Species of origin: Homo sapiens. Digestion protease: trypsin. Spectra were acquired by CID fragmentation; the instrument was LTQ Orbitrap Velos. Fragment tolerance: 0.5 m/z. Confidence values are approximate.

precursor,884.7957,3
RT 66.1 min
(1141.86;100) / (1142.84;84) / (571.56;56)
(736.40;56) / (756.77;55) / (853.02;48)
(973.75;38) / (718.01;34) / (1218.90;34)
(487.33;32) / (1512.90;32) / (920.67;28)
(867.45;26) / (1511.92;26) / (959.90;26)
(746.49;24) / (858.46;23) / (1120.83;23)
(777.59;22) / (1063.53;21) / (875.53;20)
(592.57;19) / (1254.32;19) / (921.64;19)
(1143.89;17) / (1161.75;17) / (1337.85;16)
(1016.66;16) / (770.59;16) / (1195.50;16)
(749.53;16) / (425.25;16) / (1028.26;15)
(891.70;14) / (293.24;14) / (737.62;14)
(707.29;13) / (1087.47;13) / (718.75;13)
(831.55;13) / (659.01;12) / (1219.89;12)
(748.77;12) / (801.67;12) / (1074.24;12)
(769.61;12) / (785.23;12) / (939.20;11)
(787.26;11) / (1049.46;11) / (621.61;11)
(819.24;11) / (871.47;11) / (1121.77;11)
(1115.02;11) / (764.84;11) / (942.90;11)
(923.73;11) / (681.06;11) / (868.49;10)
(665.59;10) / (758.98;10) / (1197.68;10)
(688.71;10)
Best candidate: IPDVPVDPSPGSGPPVPAPDLLM[+15.9949]QIK, probability 90%
Modifications: oxidation on M23 | Chemical formula: C120H194N28O37S | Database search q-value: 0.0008 | Species: Homo sapiens
Assigned peaks: 1141.86 y10; 1142.84 y10 13C; 571.56 y10(2+); 756.77 b16(2+); 973.75 y8; 718.01 y13(2+); 1218.90 b13; 487.33 y8(2+); 920.67 b9; 867.45 y17(2+); 1511.92 b16; 746.49 y14(2+); 921.64 b9 13C; 1161.75 b12; 1337.85 y12; 1016.66 y20(2+); 707.29 b15(2+); 1219.89 b13 13C; 621.61 b6; 1115.02 y22(2+)